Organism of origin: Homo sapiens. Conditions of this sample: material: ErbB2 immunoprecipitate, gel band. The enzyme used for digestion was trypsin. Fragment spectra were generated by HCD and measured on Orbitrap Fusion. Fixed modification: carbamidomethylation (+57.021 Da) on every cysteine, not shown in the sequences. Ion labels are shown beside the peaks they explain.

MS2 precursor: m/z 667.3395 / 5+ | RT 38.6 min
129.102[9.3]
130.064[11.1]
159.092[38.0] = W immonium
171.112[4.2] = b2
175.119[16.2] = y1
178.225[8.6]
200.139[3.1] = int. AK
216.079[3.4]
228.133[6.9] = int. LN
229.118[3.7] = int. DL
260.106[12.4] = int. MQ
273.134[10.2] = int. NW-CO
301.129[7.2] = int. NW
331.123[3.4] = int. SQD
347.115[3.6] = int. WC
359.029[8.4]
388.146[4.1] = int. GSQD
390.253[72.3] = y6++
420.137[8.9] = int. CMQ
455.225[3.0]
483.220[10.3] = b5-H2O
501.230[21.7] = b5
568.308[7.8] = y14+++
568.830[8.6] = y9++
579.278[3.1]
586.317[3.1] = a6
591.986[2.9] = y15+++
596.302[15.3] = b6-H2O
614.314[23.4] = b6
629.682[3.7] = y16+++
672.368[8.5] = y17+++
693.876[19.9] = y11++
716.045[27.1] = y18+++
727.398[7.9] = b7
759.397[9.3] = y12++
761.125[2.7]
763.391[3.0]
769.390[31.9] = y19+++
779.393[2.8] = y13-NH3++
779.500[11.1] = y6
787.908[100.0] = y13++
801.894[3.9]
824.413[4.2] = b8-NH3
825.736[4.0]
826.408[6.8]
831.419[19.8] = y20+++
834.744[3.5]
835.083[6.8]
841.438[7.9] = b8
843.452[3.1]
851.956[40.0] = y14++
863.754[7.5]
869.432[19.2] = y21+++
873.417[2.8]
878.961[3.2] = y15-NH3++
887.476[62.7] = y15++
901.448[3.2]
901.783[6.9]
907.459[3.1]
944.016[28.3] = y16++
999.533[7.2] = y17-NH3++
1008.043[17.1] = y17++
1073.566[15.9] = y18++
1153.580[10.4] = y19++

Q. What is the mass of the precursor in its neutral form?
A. 3331.661 Da, the result of (m/z minus 1.00728) times 5.

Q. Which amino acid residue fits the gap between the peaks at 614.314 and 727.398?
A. The gap equals 113.084 and corresponds to leucine or isoleucine (L/I), which has a residue mass of 113.084.

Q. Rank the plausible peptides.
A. LGSQDLLNWCMQIAKGMSYLEDVRLVHR, near certain

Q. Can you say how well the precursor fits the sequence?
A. The mass error is -0.5 ppm, as the calculated m/z is 667.3398.

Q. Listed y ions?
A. y1, y6, y9, y11, y12, y13, y14, y15, y16, y17, y18, y19, y20 and y21.